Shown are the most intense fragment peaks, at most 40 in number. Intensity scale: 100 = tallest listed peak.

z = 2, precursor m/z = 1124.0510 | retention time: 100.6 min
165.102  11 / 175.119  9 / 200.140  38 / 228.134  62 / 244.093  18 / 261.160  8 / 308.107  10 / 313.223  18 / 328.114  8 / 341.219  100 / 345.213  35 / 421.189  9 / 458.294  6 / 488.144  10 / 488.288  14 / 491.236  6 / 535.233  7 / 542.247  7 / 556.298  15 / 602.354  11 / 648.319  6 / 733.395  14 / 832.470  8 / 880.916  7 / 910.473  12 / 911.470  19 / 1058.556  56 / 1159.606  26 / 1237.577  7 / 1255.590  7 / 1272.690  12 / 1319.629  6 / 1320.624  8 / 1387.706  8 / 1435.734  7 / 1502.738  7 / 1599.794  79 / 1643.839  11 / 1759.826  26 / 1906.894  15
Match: NLLFC[Carbamidomethyl]PDDITPEVMGSLPTK
Confidence: 0.99
Monoisotopic mass: 2246.0963 Da; Error: -3.9 ppm; Cleavages seen: 14 of 19; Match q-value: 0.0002; Residues the ladder does not order: N1-L2, P11-E12, G15-S16, P18-K20
Peak identities: [(200.140, "a2"), (228.134, "b2"), (261.160, "internal-LF"), (308.107, "internal-FC[Carbamidomethyl]"), (313.223, "a3"), (328.114, "internal-PDD"), (341.219, "b3"), (345.213, "y3"), (421.189, "internal-LFC[Carbamidomethyl]"), (458.294, "y4"), (488.144, "internal-C[Carbamidomethyl]PDD"), (488.288, "b4"), (542.247, "internal-PDDIT"), (602.354, "y6"), (648.319, "b5"), (733.395, "y7"), (832.470, "y8"), (1058.556, "y10"), (1159.606, "y11"), (1272.690, "y12"), (1387.706, "y13"), (1502.738, "y14"), (1599.794, "y15"), (1759.826, "y16"), (1906.894, "y17")]

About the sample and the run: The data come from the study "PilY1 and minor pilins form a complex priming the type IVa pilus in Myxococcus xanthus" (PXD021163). The sample derives from Myxococcus xanthus DK 1622. Conditions of this sample: strain: DK1622 derivative. Protein digestion was performed with trypsin. Acquisition instrument: Q Exactive.